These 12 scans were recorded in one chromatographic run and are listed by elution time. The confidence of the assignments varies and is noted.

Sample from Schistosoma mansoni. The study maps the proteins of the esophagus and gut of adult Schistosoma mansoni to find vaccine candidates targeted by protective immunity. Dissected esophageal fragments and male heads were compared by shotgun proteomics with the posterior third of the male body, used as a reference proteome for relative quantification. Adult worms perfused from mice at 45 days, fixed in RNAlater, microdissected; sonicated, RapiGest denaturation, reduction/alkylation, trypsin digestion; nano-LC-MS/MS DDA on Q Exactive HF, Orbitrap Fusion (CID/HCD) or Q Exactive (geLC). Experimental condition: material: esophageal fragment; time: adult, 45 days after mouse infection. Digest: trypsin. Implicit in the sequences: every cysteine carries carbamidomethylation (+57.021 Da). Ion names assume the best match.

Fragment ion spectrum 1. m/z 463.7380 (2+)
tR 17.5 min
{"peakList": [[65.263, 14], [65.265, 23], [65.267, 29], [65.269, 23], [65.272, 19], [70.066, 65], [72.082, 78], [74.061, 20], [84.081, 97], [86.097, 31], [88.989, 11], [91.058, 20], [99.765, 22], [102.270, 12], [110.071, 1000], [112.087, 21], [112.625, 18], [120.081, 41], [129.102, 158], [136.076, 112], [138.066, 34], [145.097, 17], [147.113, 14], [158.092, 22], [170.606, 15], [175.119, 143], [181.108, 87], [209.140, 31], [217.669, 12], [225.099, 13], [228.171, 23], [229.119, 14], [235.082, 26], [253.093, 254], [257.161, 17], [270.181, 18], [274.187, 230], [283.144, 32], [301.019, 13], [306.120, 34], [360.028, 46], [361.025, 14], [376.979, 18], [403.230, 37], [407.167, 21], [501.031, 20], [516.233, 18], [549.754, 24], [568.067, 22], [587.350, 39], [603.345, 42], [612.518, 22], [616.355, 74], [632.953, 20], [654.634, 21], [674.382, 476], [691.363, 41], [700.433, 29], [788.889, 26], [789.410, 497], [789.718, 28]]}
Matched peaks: 175.119 is y(1), 274.187 is y(2), 403.230 is y(3), 603.345 is y(5), 674.382 is y(6), 789.410 is y(7), 253.093 is b(2), 158.092 is y(1)-NH3, 257.161 is y(2)-NH3, 235.082 is b(2)-H2O, 306.120 is b(3)-H2O, 407.167 is b(4)-H2O, 225.099 is a(2), 229.119 is internal VE, 72.082 is immonium V, 74.061 is immonium T, 110.071 is immonium H, 112.087 is immonium R-NH3
Ranking:
* HDATVEVR	near certain
Elemental formula: C38H63N13O14
Matched intensity: 67%
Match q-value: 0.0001
Order taken from the database: T4-V5

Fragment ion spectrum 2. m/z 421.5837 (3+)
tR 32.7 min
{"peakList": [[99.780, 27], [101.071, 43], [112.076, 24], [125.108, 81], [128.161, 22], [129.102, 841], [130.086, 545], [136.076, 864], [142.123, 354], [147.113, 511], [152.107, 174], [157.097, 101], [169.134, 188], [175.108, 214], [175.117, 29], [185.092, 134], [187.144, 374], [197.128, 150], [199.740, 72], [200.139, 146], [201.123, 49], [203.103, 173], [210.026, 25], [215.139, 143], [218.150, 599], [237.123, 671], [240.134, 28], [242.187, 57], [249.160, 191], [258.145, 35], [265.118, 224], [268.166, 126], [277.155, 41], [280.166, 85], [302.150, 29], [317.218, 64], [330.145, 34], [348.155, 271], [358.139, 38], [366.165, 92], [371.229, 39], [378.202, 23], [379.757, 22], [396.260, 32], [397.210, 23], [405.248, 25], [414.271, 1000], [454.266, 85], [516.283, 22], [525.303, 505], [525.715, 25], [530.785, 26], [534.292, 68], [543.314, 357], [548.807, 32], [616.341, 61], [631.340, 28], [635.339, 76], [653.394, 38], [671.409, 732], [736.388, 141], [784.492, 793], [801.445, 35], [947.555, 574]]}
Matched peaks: 147.113 is y(1), 218.150 is y(2), 317.218 is y(3), 414.271 is y(4), 543.314 is y(5), 671.409 is y(6), 784.492 is y(7), 947.555 is y(8), 215.139 is b(2), 129.102 is y(1)-H2O, 130.086 is y(1)-NH3, 200.139 is y(2)-H2O, 201.123 is y(2)-NH3, 396.260 is y(4)-H2O, 525.303 is y(5)-H2O, 653.394 is y(6)-H2O, 197.128 is b(2)-H2O, 187.144 is a(2), 175.108 is internal TT-CO, 185.092 is internal TT-H2O, 203.103 is internal TT, 237.123 is internal TY-CO, 240.134 is internal KE-H2O, 242.187 is internal LK, 249.160 is internal YL-CO, 258.145 is internal KE, 265.118 is internal TY, 268.166 is internal PVA, 277.155 is internal YL, 348.155 is internal TTY-H2O, 366.165 is internal TTY, 371.229 is internal LKE, 378.202 is internal TYL, 397.210 is internal EPVA, 405.248 is internal YLK, 454.266 is internal KEPV, 534.292 is internal YLKE, 136.076 is immonium Y
Ranking:
* LTTYLKEPVAK	near certain
Elemental formula: C59H99N13O17
Matched intensity: 86%
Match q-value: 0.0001
Order taken from the database: L1-T2

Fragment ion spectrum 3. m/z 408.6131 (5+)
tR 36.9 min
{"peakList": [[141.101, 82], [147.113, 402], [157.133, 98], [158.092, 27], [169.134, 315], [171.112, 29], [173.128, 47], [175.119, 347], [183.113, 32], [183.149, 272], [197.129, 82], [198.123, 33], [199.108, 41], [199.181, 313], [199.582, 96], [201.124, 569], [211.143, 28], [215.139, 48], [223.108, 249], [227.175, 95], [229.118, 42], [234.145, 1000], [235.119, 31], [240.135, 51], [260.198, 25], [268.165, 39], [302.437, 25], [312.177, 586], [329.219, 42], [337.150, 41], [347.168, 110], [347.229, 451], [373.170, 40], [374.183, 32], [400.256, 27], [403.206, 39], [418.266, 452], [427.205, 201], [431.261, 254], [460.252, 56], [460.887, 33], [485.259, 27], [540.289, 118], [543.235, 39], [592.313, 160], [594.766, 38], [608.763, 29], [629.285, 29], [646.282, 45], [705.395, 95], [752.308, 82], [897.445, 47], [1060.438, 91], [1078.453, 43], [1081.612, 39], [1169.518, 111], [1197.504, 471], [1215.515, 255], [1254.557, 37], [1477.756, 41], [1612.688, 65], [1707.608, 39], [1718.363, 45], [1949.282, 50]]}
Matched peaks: 147.113 is y(1), 234.145 is y(2), 347.229 is y(3), 418.266 is y(4), 373.170 is b(3), 1078.453 is b(9), 1215.515 is b(10), 329.219 is y(3)-H2O, 400.256 is y(4)-H2O, 201.124 is y(4)-NH3²⁺, 646.282 is b(6)-H2O, 1197.504 is b(10)-H2O, 169.134 is internal PV-CO, 171.112 is internal VA, 183.149 is internal PL-CO, 197.129 is internal PV, 211.143 is internal PL, 235.119 is internal HP, 268.165 is internal PVA
Ranking:
* EDKYGAHNYHPLPVALSK	very likely
Elemental formula: C93H139N25O27
Matched intensity: 52%
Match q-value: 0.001
Order taken from the database: E1-K3, Y4-Y9, P11-V14

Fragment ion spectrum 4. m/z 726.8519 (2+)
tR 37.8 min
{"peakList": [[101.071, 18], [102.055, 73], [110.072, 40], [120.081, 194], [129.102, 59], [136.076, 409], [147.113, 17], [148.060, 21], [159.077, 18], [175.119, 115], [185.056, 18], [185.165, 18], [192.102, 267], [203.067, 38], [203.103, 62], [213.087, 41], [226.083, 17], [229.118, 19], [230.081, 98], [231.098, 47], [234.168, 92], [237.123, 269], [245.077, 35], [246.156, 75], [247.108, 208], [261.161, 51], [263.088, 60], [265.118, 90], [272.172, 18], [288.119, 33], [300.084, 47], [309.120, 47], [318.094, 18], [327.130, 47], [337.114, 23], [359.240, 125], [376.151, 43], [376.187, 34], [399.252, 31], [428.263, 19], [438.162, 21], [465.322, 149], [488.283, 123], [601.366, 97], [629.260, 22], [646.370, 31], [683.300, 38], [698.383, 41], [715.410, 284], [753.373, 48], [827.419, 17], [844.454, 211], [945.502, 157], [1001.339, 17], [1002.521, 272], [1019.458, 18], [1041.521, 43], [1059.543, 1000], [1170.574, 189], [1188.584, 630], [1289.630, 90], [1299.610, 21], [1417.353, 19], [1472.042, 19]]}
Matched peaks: 175.119 is y(1), 246.156 is y(2), 359.240 is y(3), 488.283 is y(4), 601.366 is y(5), 715.410 is y(6), 844.454 is y(7), 945.502 is y(8), 1002.521 is y(9), 1059.543 is y(10), 1188.584 is y(11), 1289.630 is y(12), 265.118 is b(2), 698.383 is y(6)-NH3, 827.419 is y(7)-NH3, 1170.574 is y(11)-H2O, 247.108 is b(2)-H2O, 376.151 is b(3)-H2O, 237.123 is a(2), 159.077 is internal GT, 203.103 is internal TE-CO, 213.087 is internal TE-H2O, 231.098 is internal TE, 288.119 is internal TEG, 102.055 is immonium E, 136.076 is immonium Y
Ranking:
* YTEGGTENLELAR	near certain
Elemental formula: C61H97N17O24
Matched intensity: 72%
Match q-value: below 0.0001
Order taken from the database: none

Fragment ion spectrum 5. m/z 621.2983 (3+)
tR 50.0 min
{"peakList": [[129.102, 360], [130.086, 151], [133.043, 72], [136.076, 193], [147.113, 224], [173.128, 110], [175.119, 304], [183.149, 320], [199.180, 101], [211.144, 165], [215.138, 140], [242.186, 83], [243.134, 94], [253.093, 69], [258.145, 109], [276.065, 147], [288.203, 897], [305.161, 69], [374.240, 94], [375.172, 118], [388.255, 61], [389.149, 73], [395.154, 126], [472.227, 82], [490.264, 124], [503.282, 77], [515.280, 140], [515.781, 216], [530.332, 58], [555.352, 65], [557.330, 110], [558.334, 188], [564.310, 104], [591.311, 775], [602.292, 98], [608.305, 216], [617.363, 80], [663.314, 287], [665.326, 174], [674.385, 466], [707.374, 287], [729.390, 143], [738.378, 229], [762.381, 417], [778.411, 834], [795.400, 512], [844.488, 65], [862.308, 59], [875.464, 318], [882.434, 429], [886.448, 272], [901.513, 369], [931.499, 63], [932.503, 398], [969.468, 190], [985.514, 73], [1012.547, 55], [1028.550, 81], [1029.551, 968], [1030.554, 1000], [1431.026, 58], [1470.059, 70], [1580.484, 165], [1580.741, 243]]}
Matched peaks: 147.113 is y(1), 374.240 is y(4), 530.332 is y(6), 617.363 is y(7), 674.385 is y(8), 844.488 is y(10), 901.513 is y(11), 375.172 is b(3), 472.227 is b(4), 862.308 is b(7), 129.102 is y(1)-H2O, 130.086 is y(1)-NH3, 242.186 is y(2)-H2O, 133.043 is immonium C(cam)
Ranking:
* ICTPDDCVGGLGSGVGGLK	very likely
Elemental formula: C76H128N22O28S2
Matched intensity: 16%
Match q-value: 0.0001
Order taken from the database: I1-T3, D5-C7, G10-L11, G14-V15, G16-L18
Likely interfering peptide: IIEHDVALSSGFTSDLR, 3+, precursor 620.66. Ions: 175.119 is y(1), 288.203 is y(2), 490.264 is y(4), 591.311 is y(5), 608.305 is b(5), 707.374 is b(6), 738.378 is y(6), 778.411 is b(7), 795.400 is y(7), 882.434 is y(8), 969.468 is y(9)

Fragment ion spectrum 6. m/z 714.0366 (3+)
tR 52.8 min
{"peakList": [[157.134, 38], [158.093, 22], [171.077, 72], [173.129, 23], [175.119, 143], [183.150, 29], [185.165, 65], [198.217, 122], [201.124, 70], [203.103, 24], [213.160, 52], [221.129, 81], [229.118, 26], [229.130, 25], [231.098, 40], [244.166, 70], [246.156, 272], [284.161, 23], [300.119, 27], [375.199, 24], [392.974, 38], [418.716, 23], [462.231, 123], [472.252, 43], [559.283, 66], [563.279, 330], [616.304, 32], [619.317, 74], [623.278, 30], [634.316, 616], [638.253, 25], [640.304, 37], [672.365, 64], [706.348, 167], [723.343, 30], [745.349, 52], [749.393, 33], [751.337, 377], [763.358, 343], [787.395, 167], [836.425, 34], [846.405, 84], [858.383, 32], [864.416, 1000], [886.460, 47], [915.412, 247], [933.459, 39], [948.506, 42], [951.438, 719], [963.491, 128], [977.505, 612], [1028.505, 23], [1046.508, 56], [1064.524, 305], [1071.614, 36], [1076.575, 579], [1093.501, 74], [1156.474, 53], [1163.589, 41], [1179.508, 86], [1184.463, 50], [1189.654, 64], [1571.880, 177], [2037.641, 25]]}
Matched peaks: 175.119 is y(1), 246.156 is y(2), 375.199 is y(3), 462.231 is y(4), 563.279 is y(5), 634.316 is y(6), 763.358 is y(7), 951.438 is y(9), 1064.524 is y(10), 1163.589 is y(11), 229.118 is b(2), 623.278 is b(5), 751.337 is b(6), 864.416 is b(7), 977.505 is b(8), 1076.575 is b(9), 1189.654 is b(10), 158.093 is y(1)-NH3, 229.130 is y(2)-NH3, 616.304 is y(6)-H2O, 745.349 is y(7)-H2O, 1046.508 is y(10)-H2O, 846.405 is b(7)-H2O, 201.124 is a(2), 723.343 is a(6), 836.425 is a(7), 185.165 is internal LV-CO, 203.103 is internal TE-CO, 213.160 is internal LV, 231.098 is internal TE
Ranking:
* IDQEHQILVLSTEATSEAR	near certain
Elemental formula: C90H150N26O34
Matched intensity: 73%
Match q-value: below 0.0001
Order taken from the database: I1-D2, Q3-H5, S11-T12

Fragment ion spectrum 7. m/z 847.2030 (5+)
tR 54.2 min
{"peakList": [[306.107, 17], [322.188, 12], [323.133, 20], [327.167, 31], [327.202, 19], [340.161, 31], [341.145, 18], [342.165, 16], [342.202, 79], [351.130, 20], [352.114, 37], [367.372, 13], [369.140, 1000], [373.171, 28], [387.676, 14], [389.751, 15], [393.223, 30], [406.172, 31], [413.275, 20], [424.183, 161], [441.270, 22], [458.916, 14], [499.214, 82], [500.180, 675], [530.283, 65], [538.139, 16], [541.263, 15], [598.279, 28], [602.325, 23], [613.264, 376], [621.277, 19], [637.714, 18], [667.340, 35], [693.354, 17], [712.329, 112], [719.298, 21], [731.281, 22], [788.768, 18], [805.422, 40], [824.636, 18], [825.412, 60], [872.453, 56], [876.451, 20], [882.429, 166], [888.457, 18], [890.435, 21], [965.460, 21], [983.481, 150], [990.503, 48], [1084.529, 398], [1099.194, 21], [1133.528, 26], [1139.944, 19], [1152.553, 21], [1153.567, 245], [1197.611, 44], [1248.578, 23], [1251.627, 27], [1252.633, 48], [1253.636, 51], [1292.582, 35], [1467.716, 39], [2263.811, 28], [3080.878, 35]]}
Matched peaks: 393.223 is y(3), 530.283 is y(4), 667.340 is y(5), 882.429 is y(8), 983.481 is y(9), 1084.529 is y(10), 1197.611 is y(11), 1248.578 is y(22)²⁺, 369.140 is b(3), 500.180 is b(4), 613.264 is b(5), 712.329 is b(6), 825.412 is b(7), 965.460 is y(9)-H2O, 351.130 is b(3)-H2O, 352.114 is b(3)-NH3, 341.145 is a(3), 327.167 is internal PQT, 327.202 is internal VLN, 340.161 is internal NPQ, 373.171 is internal TGDV, 499.214 is internal PQTGD, 598.279 is internal PQTGDV
Ranking:
* [-17.0265]-QQEMLVLNPQTGDVLSDQYSSHHQTNTITTGGTHHFAR	very likely
Elemental formula: C180H275N55O62S
Matched intensity: 71%
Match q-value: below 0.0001
Order taken from the database: Q1-E3, N8-S16, D17-T27, G31-T33, F36-R38

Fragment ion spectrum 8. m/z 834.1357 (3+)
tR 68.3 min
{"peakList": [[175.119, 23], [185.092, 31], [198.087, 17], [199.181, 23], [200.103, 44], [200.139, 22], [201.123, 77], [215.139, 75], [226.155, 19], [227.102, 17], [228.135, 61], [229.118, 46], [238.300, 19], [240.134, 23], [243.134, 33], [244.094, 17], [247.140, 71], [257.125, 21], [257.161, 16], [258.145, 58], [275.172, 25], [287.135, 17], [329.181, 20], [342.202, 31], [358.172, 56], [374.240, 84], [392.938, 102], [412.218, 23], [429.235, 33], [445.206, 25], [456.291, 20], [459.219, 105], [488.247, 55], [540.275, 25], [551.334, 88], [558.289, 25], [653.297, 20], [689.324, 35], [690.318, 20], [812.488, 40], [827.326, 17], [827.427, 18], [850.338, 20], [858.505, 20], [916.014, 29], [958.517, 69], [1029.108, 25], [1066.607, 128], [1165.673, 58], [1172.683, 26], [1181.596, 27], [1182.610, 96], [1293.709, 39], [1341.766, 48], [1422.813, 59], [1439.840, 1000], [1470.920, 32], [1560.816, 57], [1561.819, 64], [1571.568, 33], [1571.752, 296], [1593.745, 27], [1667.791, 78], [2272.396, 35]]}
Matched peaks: 275.172 is y(2), 374.240 is y(3), 812.488 is y(7), 1172.683 is y(10), 1439.840 is y(13), 358.172 is b(4), 445.206 is b(5), 558.289 is b(6), 257.161 is y(2)-H2O, 258.145 is y(2)-NH3, 1422.813 is y(13)-NH3, 540.275 is b(6)-H2O, 228.135 is internal GLG, 257.125 is internal GAQ, 287.135 is internal AQS, 329.181 is internal QSL, 429.235 is internal SLLD
Ranking:
* TGAQSLLDFKPGLGFRPLLDVQK	very likely
Elemental formula: C115H186N30O32
Matched intensity: 41%
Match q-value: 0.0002
Order taken from the database: T1-Q4, L7-K10, P11-L13, G14-R16, P17-D20, Q22-K23
Likely interfering peptide: ELVQADLLDGCDSLLVAHHMSELVSNPSER, 4+, precursor 834.41. Ions: 175.119 is y(1), 243.134 is b(2), 342.202 is b(3), 488.247 is y(4), 689.324 is y(6), 1593.745 is y(14)

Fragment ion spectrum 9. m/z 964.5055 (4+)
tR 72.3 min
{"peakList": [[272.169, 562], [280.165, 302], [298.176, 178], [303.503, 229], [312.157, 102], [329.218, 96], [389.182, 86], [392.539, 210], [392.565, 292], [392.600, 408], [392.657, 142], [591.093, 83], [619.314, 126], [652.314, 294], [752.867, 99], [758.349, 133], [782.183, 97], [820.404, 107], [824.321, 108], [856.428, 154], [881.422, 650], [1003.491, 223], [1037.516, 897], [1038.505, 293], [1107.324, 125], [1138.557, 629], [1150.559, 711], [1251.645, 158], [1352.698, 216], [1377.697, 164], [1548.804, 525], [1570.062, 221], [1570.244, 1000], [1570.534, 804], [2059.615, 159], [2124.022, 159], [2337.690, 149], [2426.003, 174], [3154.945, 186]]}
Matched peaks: 652.314 is y(6), 881.422 is y(8), 1037.516 is y(10), 1138.557 is y(11), 1251.645 is y(12), 1352.698 is y(13), 1548.804 is y(15), 329.218 is b(3), 280.165 is internal PVT-H2O, 298.176 is internal PVT, 312.157 is internal PDV, 389.182 is internal PYQ
Ranking:
* VKTPYQYLKPDVVSWGVQFAPVTLTGVTQTTESSK	toss-up

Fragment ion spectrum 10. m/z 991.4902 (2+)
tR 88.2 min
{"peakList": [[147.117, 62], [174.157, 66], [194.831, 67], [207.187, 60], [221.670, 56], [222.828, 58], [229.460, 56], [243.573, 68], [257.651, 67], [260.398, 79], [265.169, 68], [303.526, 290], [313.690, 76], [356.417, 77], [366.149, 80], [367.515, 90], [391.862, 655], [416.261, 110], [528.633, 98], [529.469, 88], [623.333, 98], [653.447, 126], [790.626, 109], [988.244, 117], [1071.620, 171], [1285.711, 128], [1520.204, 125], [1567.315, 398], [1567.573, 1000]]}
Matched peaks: 416.261 is y(3), 1071.620 is y(10), 1285.711 is y(12), 366.149 is b(3)
Ranking:
* M[+15.9949]FAEMAVDAVLSVADLQR	toss-up
* MFAEM[+15.9949]AVDAVLSVADLQR	long shot

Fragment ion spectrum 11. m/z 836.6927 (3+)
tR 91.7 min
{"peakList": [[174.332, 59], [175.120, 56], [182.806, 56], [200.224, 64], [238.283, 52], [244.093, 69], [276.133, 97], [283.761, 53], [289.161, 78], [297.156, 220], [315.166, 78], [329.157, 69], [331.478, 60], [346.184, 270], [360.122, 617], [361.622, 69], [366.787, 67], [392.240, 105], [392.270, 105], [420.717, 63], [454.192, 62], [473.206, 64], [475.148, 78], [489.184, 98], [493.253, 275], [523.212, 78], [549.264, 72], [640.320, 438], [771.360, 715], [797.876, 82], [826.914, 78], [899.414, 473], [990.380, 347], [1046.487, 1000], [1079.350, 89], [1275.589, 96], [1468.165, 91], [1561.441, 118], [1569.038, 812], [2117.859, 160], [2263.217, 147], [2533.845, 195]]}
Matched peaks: 175.120 is y(1), 289.161 is y(3), 346.184 is y(4), 493.253 is y(5), 640.320 is y(6), 771.360 is y(7), 899.414 is y(8), 1046.487 is y(9), 244.093 is b(3), 990.380 is b(11), 329.157 is y(4)-NH3, 454.192 is b(5)-H2O, 276.133 is internal FQ, 360.122 is internal DPM[+15.9949], 473.206 is internal PM[+15.9949]DI, 475.148 is internal DPM[+15.9949]D
Ranking:
* EGGVESGGMADPM[+15.9949]DIFQMFFGGGR	very likely
Elemental formula: C107H158N28O36S3
Matched intensity: 60%
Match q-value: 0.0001
Order taken from the database: E1-G3, V4-D11, P12-I15

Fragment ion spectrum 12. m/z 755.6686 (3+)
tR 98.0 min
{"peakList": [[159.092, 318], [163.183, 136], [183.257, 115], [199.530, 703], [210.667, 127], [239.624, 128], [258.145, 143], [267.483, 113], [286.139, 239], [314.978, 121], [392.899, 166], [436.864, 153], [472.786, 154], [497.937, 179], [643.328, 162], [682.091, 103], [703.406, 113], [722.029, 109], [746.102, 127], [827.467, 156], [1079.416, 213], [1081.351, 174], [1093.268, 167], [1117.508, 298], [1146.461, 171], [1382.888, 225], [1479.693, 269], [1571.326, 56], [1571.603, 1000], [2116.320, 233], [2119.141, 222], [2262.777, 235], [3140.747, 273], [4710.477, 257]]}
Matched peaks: 643.328 is y(5), 1117.508 is y(9), 286.139 is b(3), 258.145 is a(3), 159.092 is immonium W
Ranking:
* DGLIDDWDAFEDVMSHMLR	toss-up